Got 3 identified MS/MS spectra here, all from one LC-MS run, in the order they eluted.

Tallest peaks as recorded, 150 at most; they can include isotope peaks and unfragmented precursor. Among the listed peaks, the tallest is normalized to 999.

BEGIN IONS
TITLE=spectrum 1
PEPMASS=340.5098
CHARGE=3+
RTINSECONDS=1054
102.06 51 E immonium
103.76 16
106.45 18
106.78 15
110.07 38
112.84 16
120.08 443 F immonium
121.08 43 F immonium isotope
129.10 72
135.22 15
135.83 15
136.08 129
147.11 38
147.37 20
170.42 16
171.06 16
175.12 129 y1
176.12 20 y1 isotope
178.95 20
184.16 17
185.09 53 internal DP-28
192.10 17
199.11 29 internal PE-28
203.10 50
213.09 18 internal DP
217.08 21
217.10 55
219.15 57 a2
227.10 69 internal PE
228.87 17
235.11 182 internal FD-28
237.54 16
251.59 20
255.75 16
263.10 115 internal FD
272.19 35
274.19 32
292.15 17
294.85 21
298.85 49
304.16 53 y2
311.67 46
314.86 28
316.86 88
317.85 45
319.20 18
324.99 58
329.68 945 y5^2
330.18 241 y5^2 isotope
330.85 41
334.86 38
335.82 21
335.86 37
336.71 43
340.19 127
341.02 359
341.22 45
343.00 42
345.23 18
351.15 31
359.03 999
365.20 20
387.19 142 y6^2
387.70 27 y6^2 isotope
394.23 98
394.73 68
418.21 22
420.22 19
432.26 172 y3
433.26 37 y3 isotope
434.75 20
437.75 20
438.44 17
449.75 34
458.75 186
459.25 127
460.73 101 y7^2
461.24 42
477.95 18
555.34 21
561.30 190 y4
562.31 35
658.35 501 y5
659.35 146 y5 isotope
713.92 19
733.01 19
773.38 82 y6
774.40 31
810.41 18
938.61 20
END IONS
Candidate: VFDPEKER (99%)
Formula: C45H70N12O15; Theoretical neutral mass: 1018.5084 Da; Observed mass: 1018.508 Da; Order not fixed by the main ion series: none

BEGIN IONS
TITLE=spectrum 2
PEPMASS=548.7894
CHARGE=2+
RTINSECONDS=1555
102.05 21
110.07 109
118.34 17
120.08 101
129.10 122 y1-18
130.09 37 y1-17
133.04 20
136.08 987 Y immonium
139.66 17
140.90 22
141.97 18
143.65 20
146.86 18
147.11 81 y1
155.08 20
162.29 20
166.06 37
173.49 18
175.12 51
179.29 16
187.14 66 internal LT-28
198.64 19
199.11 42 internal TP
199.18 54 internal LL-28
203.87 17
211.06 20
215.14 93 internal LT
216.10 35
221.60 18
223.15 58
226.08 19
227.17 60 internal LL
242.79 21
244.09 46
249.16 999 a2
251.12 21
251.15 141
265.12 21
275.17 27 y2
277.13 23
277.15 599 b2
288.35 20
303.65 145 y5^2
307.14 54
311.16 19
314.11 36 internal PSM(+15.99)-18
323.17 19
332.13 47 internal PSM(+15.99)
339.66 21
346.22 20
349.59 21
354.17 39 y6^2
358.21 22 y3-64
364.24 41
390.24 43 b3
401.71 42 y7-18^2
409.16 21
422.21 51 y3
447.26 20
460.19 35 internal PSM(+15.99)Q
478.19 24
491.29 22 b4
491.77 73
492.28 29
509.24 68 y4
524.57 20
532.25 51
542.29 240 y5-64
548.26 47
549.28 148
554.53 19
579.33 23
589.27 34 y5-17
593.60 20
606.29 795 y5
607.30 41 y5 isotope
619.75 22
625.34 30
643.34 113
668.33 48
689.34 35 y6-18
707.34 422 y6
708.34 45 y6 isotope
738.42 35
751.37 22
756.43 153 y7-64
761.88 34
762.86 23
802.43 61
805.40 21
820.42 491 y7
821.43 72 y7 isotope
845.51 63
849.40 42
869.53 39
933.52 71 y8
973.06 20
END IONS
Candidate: YLLTPSM(+15.99)QK (99%)
Formula: C49H81N11O15S; Theoretical neutral mass: 1095.5634 Da; Observed mass: 1095.564 Da; Order not fixed by the main ion series: none

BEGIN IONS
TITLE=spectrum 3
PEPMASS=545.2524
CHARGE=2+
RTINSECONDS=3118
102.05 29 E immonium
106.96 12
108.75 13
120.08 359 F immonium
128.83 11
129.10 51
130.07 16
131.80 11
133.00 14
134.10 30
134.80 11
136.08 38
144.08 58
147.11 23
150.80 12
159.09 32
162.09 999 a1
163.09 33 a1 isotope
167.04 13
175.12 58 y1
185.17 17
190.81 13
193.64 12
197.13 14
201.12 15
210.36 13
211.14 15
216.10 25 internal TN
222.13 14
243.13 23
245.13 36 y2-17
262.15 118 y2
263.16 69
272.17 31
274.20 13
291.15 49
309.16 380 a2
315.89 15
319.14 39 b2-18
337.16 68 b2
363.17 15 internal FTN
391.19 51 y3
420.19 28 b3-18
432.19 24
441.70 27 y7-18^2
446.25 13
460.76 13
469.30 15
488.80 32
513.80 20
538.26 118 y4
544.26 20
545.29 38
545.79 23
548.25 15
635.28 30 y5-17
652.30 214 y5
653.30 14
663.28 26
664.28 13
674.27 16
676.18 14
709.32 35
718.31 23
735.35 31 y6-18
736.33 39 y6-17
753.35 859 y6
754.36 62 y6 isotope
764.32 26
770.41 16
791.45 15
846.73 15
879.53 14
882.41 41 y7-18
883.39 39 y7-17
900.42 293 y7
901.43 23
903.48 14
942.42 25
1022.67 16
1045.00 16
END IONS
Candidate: (+42.01)-FFTNFESR (99%)
Formula: C51H68N12O15; Theoretical neutral mass: 1088.4927 Da; Observed mass: 1088.490 Da; Order not fixed by the main ion series: none

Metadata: The origin of the sample is Homo sapiens. The proteins were cleaved with trypsin. Fragmentation by HCD.